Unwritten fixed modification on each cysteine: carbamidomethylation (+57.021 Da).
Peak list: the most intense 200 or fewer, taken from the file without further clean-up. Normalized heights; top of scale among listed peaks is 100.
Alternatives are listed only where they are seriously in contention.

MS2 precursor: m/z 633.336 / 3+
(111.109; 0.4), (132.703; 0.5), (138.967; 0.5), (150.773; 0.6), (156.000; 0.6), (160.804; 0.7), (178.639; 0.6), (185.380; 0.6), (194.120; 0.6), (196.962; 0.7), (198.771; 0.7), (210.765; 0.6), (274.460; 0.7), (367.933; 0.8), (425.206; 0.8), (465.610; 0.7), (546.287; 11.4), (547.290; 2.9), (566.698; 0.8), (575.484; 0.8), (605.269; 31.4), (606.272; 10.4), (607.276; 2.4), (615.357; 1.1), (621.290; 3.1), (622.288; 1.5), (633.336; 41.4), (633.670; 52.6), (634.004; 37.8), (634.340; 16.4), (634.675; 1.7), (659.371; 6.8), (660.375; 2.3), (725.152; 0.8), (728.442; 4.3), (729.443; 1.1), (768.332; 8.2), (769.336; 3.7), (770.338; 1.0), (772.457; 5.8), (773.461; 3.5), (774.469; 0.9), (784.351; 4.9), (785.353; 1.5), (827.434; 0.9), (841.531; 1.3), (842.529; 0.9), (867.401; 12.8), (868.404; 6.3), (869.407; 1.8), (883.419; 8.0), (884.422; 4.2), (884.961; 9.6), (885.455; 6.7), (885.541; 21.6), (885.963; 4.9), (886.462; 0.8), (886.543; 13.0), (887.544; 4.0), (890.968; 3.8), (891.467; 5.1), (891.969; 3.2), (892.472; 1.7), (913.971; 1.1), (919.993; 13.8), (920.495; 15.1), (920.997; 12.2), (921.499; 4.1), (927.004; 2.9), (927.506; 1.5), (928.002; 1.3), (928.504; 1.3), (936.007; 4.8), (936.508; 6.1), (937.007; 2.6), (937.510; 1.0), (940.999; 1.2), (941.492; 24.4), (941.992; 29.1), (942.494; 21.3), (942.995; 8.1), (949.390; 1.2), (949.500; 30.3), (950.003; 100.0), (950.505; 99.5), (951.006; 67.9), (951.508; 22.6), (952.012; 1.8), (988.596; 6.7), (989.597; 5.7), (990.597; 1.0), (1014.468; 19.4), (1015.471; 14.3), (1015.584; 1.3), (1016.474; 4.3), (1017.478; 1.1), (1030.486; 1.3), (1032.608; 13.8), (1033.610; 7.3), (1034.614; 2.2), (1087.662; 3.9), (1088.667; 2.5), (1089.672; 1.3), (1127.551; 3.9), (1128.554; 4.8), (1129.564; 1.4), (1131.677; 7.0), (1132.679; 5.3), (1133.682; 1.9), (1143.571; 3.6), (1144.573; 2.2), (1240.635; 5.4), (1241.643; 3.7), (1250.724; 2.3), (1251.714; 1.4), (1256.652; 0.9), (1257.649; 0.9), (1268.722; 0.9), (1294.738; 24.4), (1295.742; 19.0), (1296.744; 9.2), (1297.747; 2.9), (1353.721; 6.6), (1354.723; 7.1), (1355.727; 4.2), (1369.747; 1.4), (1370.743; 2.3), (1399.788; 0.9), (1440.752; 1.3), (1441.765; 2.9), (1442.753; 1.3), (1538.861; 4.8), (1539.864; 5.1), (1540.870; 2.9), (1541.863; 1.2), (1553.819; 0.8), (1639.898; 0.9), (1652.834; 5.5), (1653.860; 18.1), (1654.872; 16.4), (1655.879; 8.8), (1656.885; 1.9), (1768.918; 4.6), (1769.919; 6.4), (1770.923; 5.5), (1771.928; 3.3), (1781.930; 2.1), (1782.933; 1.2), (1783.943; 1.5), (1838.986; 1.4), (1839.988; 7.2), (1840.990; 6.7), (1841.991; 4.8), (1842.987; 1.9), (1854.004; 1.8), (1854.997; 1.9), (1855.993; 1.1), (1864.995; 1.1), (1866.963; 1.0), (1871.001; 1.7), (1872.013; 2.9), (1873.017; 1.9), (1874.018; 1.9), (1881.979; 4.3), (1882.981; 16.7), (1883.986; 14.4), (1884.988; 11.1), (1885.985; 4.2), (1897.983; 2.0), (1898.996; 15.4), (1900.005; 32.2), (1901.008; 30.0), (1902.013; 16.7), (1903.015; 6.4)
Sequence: TKDPSIILFVYFPDDK - 0.80
Fragment assignments:
m/z 425.206: b4-NH3
m/z 621.290: y5
m/z 622.288: y5 iso1
m/z 633.336: precursor^3
m/z 633.670: precursor^3 iso1
m/z 634.004: precursor^3 iso2
m/z 634.340: precursor^3 iso3
m/z 784.351: y6
m/z 785.353: y6 iso1
m/z 883.419: y7
m/z 884.422: y7 iso1
m/z 949.500: precursor^2
m/z 1015.584: b9
m/z 1030.486: y8
m/z 1143.571: y9
m/z 1144.573: y9 iso1
m/z 1256.652: y10
m/z 1257.649: y10 iso1
m/z 1369.747: y11
m/z 1370.743: y11 iso1
m/z 1553.819: y13
m/z 1897.983: precursor

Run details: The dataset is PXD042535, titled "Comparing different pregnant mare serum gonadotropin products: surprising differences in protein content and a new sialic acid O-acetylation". The sample is from Equus caballus. The study compares the protein composition and the site-specific N-glycosylation of four commercial pregnant mare serum gonadotropin (equine chorionic gonadotropin) products by proteomics. Each product is one run, analysed for protein identification and glycopeptides. The sample: material: pregnant mare serum gonadotropin product; product: company C. Peptides were produced with trypsin as the protease. These spectra were measured on Q Exactive.